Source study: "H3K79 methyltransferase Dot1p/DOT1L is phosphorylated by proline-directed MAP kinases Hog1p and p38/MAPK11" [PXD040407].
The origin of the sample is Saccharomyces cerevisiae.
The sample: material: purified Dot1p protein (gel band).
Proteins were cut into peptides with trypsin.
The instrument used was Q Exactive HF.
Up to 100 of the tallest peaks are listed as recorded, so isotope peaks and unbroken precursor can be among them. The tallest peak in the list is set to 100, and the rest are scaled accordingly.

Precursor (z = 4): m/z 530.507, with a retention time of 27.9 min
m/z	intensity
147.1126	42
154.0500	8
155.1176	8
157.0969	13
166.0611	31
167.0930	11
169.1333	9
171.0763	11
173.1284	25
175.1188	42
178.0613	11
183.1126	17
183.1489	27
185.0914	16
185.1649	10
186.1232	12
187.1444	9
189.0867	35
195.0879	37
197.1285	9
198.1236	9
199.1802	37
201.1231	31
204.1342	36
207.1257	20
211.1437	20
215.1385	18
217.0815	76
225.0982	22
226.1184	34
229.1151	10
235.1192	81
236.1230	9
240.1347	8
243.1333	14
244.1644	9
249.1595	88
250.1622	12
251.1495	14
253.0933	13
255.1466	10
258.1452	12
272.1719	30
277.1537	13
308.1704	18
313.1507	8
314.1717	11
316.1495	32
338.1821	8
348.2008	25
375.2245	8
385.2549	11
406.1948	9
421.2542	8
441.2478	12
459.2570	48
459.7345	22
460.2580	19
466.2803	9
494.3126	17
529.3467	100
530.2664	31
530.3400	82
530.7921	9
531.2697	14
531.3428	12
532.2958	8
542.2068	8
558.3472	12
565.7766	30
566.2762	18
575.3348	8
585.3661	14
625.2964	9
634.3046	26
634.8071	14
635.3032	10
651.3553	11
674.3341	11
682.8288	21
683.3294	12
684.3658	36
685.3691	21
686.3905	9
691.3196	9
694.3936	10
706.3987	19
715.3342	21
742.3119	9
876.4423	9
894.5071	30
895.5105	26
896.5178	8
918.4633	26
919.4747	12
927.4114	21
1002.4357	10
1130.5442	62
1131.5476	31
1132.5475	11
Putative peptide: YLSEVYPHPDLRQDSDGK
Conf.: very high
Formula: C93H139N25O32
Calculated monoisotopic mass: 2118.0018 Da
Share of listed intensity explained: 28%
Bonds covered: 8 of 17
Labelled peaks:
mz,ion
147.11,y1
186.12,y2-H2O
195.09,y4-NH3++
204.13,y2
249.16,a2
250.16,a2 isotope
277.15,b2
316.15,internal SEV
406.19,y4
459.73,y8++
565.78,y10++
566.28,y10++ isotope
625.30,y11-H2O++
634.30,y11++
634.81,y11++ isotope
635.30,y11++ 2nd isotope
682.83,y12++
683.33,y12++ isotope
918.46,y8
919.47,y8 isotope
1130.54,y10
1131.55,y10 isotope
1132.55,y10 2nd isotope
Probably mixed in: ISHSM(ox)TSLPLHPLPQPSQK, 4+, precursor 529.28. Ions: b2 201.12, b3 338.18, y4 459.26, y6 684.37, y8 894.51